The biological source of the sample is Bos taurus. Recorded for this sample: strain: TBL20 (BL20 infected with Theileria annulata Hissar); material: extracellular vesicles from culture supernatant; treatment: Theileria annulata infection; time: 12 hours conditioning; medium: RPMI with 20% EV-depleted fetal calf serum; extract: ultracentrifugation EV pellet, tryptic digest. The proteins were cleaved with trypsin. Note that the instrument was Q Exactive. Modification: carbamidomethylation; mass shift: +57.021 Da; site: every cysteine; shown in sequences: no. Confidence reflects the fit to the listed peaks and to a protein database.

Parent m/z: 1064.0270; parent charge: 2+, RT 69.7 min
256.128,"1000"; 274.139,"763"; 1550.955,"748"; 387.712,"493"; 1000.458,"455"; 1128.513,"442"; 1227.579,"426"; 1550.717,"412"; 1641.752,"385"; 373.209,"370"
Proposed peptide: SSVVLEDGLVQDEFFESVK - 90%
Modified residues: none; Precursor mass error: -1.2 ppm; Share of listed intensity explained: 70%; Bonds covered: 6 of 18; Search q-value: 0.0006; Observed mass: 2126.039 Da; Order not fixed by the main ion series: S1-V3, E6-L9, D12-K19
Fragment annotation:
* 1000.458 = y8
* 1128.513 = y9
* 1227.579 = y10
* 1641.752 = y14
* 274.139 = b3
* 373.209 = b4
* 256.128 = b3-H2O